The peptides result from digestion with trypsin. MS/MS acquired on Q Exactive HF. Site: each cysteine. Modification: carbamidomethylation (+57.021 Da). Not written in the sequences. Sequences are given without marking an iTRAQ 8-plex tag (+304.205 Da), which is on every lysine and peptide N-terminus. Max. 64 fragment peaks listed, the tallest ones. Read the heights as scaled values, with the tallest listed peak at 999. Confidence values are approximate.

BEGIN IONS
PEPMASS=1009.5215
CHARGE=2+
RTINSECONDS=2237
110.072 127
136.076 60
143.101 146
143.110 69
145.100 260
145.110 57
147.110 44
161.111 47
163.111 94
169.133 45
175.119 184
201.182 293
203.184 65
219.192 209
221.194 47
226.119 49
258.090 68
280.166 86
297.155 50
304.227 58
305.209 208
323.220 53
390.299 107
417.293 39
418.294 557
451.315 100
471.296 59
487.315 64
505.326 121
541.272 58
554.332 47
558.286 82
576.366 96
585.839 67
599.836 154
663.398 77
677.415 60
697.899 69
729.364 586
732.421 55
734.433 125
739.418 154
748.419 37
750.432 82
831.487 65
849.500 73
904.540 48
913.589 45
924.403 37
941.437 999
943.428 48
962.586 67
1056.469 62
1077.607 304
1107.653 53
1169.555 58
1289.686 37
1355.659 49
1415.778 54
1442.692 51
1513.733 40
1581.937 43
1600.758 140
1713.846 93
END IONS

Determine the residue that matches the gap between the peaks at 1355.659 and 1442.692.
Gap: 87.033 | Match: serine (S) | Residue mass: 87.032

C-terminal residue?
That is arginine (R).

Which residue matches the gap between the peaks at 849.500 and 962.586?
The match is leucine or isoleucine (L/I): gap 113.086, residue mass 113.084.

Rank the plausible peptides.
1) ISASSVLDPDGNPQSAR (0.99)

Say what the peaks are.
175.119 → y1+
729.364 → y7+
941.437 → y9+
1056.469 → y10+
1169.555 → y11+
1355.659 → y13+
1442.692 → y14+
1513.733 → y15+
1600.758 → y16+
418.294 → b1+
505.326 → b2+
576.366 → b3+
663.398 → b4+
750.432 → b5+
849.500 → b6+
962.586 → b7+
1077.607 → b8+
1289.686 → b10+
541.272 → y5-NH3+
924.403 → y9-NH3+
487.315 → b2-H2O+
732.421 → b5-H2O+
831.487 → b6-H2O+
390.299 → a1+
226.119 → internal-PQ

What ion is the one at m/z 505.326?
The m/z 505.326 peak is b2+, meaning the first 2 residues (IS), charge 1+.

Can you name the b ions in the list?
b1, b2, b3, b4, b5, b6, b7, b8 and b10.